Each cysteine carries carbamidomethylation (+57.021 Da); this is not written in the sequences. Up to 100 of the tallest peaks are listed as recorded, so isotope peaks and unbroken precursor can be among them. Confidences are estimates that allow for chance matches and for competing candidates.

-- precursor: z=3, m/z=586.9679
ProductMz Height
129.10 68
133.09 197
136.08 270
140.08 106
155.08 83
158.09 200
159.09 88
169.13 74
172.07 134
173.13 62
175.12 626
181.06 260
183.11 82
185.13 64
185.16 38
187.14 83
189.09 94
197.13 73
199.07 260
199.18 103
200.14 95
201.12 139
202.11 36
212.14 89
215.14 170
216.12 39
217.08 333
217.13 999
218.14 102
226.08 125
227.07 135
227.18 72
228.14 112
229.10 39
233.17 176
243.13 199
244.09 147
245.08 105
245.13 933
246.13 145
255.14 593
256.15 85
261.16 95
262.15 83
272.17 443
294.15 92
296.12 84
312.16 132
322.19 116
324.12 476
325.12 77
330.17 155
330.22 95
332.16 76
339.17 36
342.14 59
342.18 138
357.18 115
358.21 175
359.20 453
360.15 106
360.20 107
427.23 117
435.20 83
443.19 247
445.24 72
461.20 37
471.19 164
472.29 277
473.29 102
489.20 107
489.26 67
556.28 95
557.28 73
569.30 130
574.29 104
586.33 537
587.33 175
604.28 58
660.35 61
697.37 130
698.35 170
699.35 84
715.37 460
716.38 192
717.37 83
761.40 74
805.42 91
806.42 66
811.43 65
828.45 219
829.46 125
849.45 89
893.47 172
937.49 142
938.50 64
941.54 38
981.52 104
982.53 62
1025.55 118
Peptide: EDPFISEILENLSPR
Chance of being right: 99%
Other candidates: n/a
Mods: none
Chemical formula: C78H123N19O27
Calculated mass: 1757.8836 Da
Mass error: -1.0 ppm
Cleavages seen: 9 of 14
Taxon: Homo sapiens
Precursor neutral mass: 1757.882 Da
Ion assignments: 175.12 y1; 255.14 y2-NH3; 324.12 b3-H2O; 715.37 y6; 359.20 y3; 272.17 y2; 217.08 a2; 472.29 y4; 828.45 y7; 158.09 y1-NH3; 716.38 y6 isotope; 358.21 internal PFI; 698.35 y6-NH3; 471.19 b4-H2O; 330.17 internal ISE; 342.18 y3-NH3; 227.07 b2-H2O; 312.16 internal ISE-H2O; 569.30 y5-NH3; 829.46 y7 isotope; 357.18 internal LEN; 228.14 y4-NH3^2; 489.20 b4; 360.20 y3 isotope; 360.15 internal DPF; 245.08 b2; 574.29 internal PFISE; 473.29 y4 isotope; 256.15 y2-NH3 isotope; 699.35 y6-NH3 isotope; 325.12 b3-H2O isotope; 445.24 internal PFIS; 811.43 y7-NH3; 941.54 y8; 461.20 a4; 339.17 internal LEN-H2O

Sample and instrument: Sample from Homo sapiens. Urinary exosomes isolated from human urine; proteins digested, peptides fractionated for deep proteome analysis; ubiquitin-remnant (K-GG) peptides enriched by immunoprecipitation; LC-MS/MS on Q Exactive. Sample details: material: urinary exosomes. Protease used: trypsin. Dissociation method: HCD.